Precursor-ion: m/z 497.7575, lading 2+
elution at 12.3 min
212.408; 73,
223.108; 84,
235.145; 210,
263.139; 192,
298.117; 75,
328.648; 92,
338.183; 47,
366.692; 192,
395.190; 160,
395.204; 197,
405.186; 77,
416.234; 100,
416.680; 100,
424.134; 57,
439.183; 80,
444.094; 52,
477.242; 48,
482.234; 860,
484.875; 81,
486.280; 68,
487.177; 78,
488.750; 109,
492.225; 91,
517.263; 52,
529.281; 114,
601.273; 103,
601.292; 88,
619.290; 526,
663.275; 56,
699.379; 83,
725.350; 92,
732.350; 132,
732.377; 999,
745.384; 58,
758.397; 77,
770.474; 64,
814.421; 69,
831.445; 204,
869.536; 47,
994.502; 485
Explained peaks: 395.204 is y3, 482.234 is y4, 619.290 is y5, 732.377 is y6, 366.692 is y6++, 831.445 is y7, 263.139 is b2, 814.421 is y7-NH3, 235.145 is a2, 488.750 is parent-H2O++, 994.502 is parent, 338.183 is internal LHS
Putative peptide: YVLHSYGR, near certain, 99%
Mods: none
Precursor error: -2.8 ppm
Cleavages seen: 5 of 7
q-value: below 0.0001
From protein: Acetylornithine and succinylornithine aminotransferase (Amuc_0872, B2UQH0)
Residues: 10-17
Observed mass: 993.500 Da
Residues whose order the peaks leave open: Y6-R8

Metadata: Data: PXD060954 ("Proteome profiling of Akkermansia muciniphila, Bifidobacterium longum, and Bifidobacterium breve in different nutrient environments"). The sample under study is from Akkermansia muciniphila ATCC BAA-835. The sample: strain: ATCC BAA-835; treatment: monoculture; medium: BHI base medium; material: cell pellet; time: 24 h. The sample was digested using trypsin. The instrument used was timsTOF Pro.